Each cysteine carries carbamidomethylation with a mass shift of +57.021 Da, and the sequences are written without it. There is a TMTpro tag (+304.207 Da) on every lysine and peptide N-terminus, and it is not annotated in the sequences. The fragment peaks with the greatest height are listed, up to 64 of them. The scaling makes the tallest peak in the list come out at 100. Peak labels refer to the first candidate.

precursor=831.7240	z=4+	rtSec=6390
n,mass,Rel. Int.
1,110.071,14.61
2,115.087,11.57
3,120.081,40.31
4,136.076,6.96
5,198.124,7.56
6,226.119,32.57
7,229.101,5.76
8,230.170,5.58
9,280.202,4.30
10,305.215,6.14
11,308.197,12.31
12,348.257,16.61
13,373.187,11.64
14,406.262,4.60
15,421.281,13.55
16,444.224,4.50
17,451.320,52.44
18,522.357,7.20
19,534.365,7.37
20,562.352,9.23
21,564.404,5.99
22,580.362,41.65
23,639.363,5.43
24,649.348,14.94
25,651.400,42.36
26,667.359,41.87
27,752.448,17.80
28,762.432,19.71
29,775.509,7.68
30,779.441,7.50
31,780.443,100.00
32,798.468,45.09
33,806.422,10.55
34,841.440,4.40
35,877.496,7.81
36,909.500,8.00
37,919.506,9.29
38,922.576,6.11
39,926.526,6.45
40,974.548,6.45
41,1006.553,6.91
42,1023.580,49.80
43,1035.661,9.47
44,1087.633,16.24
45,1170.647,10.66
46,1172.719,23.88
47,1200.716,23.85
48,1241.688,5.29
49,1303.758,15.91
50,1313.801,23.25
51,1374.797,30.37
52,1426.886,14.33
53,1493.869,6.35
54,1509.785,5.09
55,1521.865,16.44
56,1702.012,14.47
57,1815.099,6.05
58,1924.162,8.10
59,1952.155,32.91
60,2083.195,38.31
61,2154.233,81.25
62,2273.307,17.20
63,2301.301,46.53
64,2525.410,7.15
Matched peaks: 451.320 -> y1 +K; 580.362 -> y2 +E; 651.400 -> y3 +A; 798.468 -> y4 +F; 926.526 -> y5 +Q; 1023.580 -> y6 +P; 1170.647 -> y7 +F; 1241.688 -> y8 +A; 1509.785 -> y10 +HM; 406.262 -> b1 +T; 667.359 -> b4 +SSS; 780.443 -> b5 +I; 877.496 -> b6 +P; 974.548 -> b7 +P; 1087.633 -> b8 +I; 1200.716 -> b9 +I; 1313.801 -> b10 +L; 1426.886 -> b11 +L; 1702.012 -> b13 +QF; 1815.099 -> b14 +L; 1952.155 -> b15 +H; 2083.195 -> b16 +M; 2154.233 -> b17 +A; 2301.301 -> b18 +F; 562.352 -> y2-H2O; 909.500 -> y5-NH3; 1006.553 -> y6-NH3; 649.348 -> b4-H2O; 762.432 -> b5-H2O; 639.363 -> a4; 752.448 -> a5; 1172.719 -> a9; 1924.162 -> a15; 2273.307 -> a18; 198.124 -> internal PQ-CO; 226.119 -> internal PQ; 308.197 -> internal IPP; 373.187 -> internal FPQ; 421.281 -> internal IPPI; 444.224 -> internal AFPQ; 534.365 -> internal PPIIL; 110.071 -> imm H; 120.081 -> imm F; 305.215 -> cleaved tag
Best match: TSSSIPPIILLQFLHMAFPQFAEK (99%)
Modifications: only the fixed ones | Chemical formula: C145[13C]14H249N31[15N]4O39S | Mass error: +0.6 ppm | Explained intensity: 84% | Bonds covered: 20 of 23 | Protein's organism: Rattus norvegicus | Order taken from the database: Q12-F13

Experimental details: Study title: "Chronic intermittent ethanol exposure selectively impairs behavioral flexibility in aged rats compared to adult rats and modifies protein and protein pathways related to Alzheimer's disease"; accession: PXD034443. The material is from Rattus norvegicus. Recorded for this sample: material: hippocampus; time: young adult (8 weeks old at start); tmt mix: ethanol gavage and water gavage rats; fraction: 12. Cleaved with trypsin. The mass spectrometer used for acquisition was Q Exactive HF.